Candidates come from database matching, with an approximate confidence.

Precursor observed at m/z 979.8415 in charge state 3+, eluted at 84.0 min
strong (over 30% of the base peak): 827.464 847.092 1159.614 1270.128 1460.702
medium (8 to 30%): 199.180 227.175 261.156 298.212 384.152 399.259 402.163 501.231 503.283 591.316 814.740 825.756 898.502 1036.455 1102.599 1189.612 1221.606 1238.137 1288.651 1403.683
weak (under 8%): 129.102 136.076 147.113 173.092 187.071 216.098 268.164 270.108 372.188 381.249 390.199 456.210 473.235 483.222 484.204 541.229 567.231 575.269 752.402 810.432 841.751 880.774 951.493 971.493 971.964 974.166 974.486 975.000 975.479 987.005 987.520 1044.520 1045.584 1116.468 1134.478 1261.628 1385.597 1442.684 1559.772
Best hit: ILATPPQEDAPSVDIANIRM[+15.9949]PTPPSYK
Confidence: strong
Formula: C130H209N33O42S
Theoretical neutral mass: 2936.4954 Da
Mass error: +2.5 ppm
Cleavages seen: 10 of 26
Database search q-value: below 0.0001
From protein: Transketolase (Tkt, P40142)
Taxon: Mus musculus
Fragment ions:
129.102  y1-H2O+
136.076  Y immonium
147.113  y1+
199.180  a2+
227.175  b2+
298.212  b3+
381.249  b4-H2O+
399.259  b4+
541.229  int(PQEDA)
591.316  y5+
752.402  y13++
880.774  y24+++
951.493  y17++
974.166  precursor-NH3+++
987.005  y18++
1044.520  y19++
1221.606  y22++
1238.137  y23-CH4SO++
1270.128  y23++

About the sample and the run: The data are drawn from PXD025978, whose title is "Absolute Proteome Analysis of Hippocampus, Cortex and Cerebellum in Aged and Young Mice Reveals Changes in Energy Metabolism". This sample is of Mus musculus origin. Label-free total protein approach proteomics comparing young (1 month) and aged (22 month) mouse brains. Hippocampus, frontal cortex and cerebellum from five animals per age group were analysed to assess age-related changes in energy metabolism and neurotransmission proteins. Experimental condition: strain: C57BL/10J; extract: SDS lysate, MED FASP LysC and trypsin digest. The peptides result from digestion with trypsin. Acquisition: HCD on Q Exactive HF.